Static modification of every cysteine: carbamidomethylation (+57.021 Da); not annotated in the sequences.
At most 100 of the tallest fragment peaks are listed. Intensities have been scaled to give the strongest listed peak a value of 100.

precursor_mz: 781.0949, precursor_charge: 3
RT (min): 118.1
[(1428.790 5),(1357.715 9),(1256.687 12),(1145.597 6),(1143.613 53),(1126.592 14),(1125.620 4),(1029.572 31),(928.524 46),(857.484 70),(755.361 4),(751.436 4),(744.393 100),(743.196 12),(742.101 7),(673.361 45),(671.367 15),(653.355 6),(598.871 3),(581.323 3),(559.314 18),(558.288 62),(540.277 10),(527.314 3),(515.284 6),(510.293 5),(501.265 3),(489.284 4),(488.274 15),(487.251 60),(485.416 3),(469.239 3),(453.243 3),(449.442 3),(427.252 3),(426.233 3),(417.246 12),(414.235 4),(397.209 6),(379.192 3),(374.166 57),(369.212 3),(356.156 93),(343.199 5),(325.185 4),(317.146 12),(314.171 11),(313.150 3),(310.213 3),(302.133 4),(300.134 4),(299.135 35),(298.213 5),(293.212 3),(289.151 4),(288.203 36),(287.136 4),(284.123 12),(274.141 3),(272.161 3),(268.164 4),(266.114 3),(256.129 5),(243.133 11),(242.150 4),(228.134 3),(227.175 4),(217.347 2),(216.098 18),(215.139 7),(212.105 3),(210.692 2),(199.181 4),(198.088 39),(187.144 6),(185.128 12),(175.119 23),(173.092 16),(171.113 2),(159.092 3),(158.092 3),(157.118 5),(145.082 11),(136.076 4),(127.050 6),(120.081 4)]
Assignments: y1 +R (175.119), y2 +I (288.203), y3 +E (417.246), y5 +AA (559.314), y6 +N (673.361), y7 +A (744.393), y8 +I (857.484), y9 +A (928.524), y10 +T (1029.572), y10(2+) (515.284), y11 +N (1143.613), y12 +I (1256.687), y14 +AT (1428.790), b2 +[+43.0058]-TA (216.098), b3 +T (317.146), b4 +G (374.166), b5 +L (487.251), b6 +A (558.288), b7 +L (671.367), y1-17 (158.092), y11-17 (1126.592), b2-18 (198.088), b3-18 (299.135), b4-18 (356.156), b5-18 (469.239), b6-18 (540.277), b7-18 (653.355), a3 (289.151), int(GL) (171.113), int(AT) (173.092), int(LA) (185.128), int(TI-28) (187.144), int(LL-28) (199.181), int(TI) (215.139), int(LL) (227.175), int(IN) (228.134), int(GLA) (242.150), int(LE) (243.133), int(TGL) (272.161), int(EAT-18) (284.123), int(NTA) (287.136), int(LAL) (298.213), int(EAT) (302.133), int(LEA) (314.171), int(ATGL) (343.199), int(ALLE) (427.252)
What it could be:
  [+43.0058]-TATGLALLEATINTAIANAAEIR, 90%
Modifications: carbamylation on the N-terminus
Theoretical neutral mass: 2340.2649 Da
Bonds covered: 18 of 22
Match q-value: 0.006
Precursor neutral mass: 2340.263 Da

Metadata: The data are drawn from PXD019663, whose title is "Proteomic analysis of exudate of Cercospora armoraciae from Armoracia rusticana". Organism: Cercospora armoraciae. This study characterises the proteins in droplet exudate produced by the horseradish leaf spot pathogen Cercospora armoraciae grown on potato dextrose agar, to explore the exudate's possible role in virulence. A single pooled exudate sample was analysed by shotgun proteomics, with no comparison groups. Conditions of this sample: material: hyphal exudate droplets; medium: potato dextrose agar; time: 20 days growth. Digestion of the proteins employed trypsin. Recorded on Orbitrap Fusion Lumos.